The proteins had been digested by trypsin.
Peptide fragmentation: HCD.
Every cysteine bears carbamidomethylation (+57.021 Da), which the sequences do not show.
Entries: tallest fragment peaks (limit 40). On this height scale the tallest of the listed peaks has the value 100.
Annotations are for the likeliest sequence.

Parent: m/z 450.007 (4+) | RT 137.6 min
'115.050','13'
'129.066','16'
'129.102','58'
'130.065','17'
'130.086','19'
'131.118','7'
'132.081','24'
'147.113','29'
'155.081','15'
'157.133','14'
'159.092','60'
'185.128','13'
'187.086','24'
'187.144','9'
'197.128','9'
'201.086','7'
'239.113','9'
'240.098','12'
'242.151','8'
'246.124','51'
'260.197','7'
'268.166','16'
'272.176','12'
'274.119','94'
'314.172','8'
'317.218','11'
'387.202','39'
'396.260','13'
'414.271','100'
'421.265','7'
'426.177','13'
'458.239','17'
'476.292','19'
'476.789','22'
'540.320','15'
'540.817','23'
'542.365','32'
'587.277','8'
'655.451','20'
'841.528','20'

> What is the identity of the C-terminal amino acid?
K, lysine.

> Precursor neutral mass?
The neutral mass is 1795.999 Da, from (m/z − 1.00728) × 4.

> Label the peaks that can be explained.
147.113	y1
260.197	y2
317.218	y3
414.271	y4
542.365	y5
655.451	y6
841.528	y7
421.265	y7++
274.119	b2
387.202	b3
458.239	b4
587.277	b5
129.102	y1-H2O
130.086	y1-NH3
396.260	y4-H2O
476.789	y8-NH3++
540.817	y9-NH3++
246.124	a2
155.081	internal PG
157.133	internal LA-CO
185.128	internal LA
201.086	internal AE
242.151	internal LQ
268.166	internal PGL
314.172	internal LAE
159.092	immonium W

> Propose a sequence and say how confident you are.
SWLAELQQWLKPGLK (99%)

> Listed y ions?
y1, y2, y3, y4, y5, y6 and y7.